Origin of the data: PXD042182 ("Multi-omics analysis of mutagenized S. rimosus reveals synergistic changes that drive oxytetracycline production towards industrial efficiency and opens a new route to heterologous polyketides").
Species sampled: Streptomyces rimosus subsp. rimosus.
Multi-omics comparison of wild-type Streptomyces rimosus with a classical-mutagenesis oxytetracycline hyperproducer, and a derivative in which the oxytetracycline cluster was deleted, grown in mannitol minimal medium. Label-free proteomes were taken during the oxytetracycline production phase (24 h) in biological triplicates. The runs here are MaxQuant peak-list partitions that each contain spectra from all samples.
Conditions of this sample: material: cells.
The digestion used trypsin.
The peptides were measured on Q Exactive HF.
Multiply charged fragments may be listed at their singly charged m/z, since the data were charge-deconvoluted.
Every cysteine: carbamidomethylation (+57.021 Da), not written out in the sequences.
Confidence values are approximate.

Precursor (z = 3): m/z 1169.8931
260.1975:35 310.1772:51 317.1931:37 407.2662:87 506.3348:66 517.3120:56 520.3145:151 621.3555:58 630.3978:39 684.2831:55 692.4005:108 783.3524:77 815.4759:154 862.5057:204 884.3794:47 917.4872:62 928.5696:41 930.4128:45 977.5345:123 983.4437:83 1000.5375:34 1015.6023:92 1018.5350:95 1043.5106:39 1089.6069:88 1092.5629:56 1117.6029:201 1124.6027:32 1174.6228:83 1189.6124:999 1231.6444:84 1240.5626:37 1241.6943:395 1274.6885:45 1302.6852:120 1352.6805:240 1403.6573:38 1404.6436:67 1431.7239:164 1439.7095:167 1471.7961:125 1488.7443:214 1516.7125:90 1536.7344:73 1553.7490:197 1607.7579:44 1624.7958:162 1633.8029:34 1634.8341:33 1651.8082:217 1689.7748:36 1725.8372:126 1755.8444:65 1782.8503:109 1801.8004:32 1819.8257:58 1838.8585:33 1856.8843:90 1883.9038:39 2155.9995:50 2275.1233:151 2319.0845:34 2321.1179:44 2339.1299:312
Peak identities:
m/z 260.20: y(2) +LK
m/z 407.27: y(3) +F
m/z 506.33: y(4) +V
m/z 692.40: y(6) +GE
m/z 862.51: y(8) +GL
m/z 977.53: y(9) +D
m/z 1092.56: y(10) +D
m/z 1189.61: y(11) +P
m/z 1352.68: y(12) +Y
m/z 1439.71: y(13) +S
m/z 1553.75: y(14) +N
m/z 1624.80: y(15) +A
m/z 1725.84: y(16) +T
m/z 1856.88: y(17) +M
m/z 917.49: b(9)
m/z 1018.54: b(10) +T
m/z 1117.60: b(11) +V
m/z 1174.62: b(12) +G
m/z 1231.64: b(13) +G
m/z 1302.69: b(14) +A
m/z 1431.72: b(15) +E
m/z 1488.74: b(16) +G
m/z 1651.81: b(17) +Y
m/z 1782.85: b(18) +M
m/z 1883.90: b(19) +T
m/z 2156.00: b(22) +ANS
m/z 2319.08: b(23) +Y
m/z 1536.73: y(14)-NH3
m/z 1607.76: y(15)-NH3
m/z 1838.86: y(17)-H2O
m/z 1404.64: y(27)-NH3 2+
m/z 1633.80: b(17)-H2O
m/z 1089.61: a(11)
m/z 1274.69: a(14)
Hits:
* GRPGITTSFTVGGAEGYMTANSYPDDGLGEVFLK (99%)
Mods: none | Matched intensity: 64% | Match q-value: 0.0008 | Source protein: Vitamin B12-dependent ribonucleotide reductase (nrdJ, A0ABY3YX39) | Location: 739-772 | Taxon: Streptomyces rimosus | Stretches of unproven order: G1-F9, G27-L28, G29-E30, L33-K34